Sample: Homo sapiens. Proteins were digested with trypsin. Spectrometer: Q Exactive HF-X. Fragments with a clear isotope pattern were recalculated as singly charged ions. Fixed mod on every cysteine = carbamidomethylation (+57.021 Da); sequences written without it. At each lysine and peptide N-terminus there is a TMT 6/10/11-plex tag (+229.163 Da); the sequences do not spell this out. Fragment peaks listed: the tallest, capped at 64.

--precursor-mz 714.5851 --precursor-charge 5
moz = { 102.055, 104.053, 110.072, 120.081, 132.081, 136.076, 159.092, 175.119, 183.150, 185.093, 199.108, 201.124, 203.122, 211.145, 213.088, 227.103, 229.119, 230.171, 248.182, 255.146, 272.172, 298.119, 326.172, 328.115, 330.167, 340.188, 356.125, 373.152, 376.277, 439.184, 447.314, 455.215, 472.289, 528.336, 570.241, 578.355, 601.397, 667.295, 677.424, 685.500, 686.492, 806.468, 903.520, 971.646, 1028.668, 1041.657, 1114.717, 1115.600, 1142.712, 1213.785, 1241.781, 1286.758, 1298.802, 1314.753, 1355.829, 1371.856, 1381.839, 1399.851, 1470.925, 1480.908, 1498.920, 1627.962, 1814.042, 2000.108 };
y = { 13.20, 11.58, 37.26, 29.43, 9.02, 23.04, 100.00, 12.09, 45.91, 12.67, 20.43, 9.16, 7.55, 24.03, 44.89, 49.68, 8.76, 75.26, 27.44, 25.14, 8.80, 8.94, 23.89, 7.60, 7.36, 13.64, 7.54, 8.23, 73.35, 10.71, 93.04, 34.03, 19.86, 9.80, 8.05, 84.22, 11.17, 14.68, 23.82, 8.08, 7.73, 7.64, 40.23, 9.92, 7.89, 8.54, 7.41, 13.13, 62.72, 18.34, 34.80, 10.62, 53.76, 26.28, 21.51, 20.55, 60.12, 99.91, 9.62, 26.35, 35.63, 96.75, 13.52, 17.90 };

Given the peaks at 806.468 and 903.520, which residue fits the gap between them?
The gap amounts to 97.052; the matching residue is proline (P) at residue mass 97.053.

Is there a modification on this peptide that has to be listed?
No, there is none to report.

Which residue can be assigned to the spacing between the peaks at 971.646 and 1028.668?
The gap amounts to 57.022; the matching residue is glycine (G) at residue mass 57.021.

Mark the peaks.
376.277 y1 | 447.314 y2 | 578.355 y3 | 677.424 y4 | 806.468 y5 | 903.520 y6 | 1115.600 y8 | 686.492 b2 | 971.646 b4 | 1028.668 b5 | 1142.712 b6 | 1241.781 b7 | 1298.802 b8 | 1399.851 b9 | 1498.920 b10 | 1627.962 b11 | 1814.042 b12 | 2000.108 b14 | 1381.839 b9-H2O | 1480.908 b10-H2O | 1114.717 a6 | 1213.785 a7 | 1371.856 a9 | 1470.925 a10 | 183.150 internal PI-CO | 185.093 internal DP-CO | 199.108 internal PE-CO | 201.124 internal TV | 211.145 internal PI | 213.088 internal DP | 227.103 internal PE | 229.119 internal VE | 326.172 internal DPI | 328.115 internal DPD | 330.167 internal TVE | 340.188 internal PIE | 373.152 internal WAD | 439.184 internal PDPE | 455.215 internal DPIE | 667.295 internal PIEDPD | 102.055 E immonium | 104.053 M immonium | 159.092 W immonium | 230.171 whole tag

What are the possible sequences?
VKVWGNVGTVEWADPIEDPDPEVMAK
Match probability: 99%

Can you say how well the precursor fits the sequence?
m/z calculated: 714.5851. Resulting error: 0.0 ppm.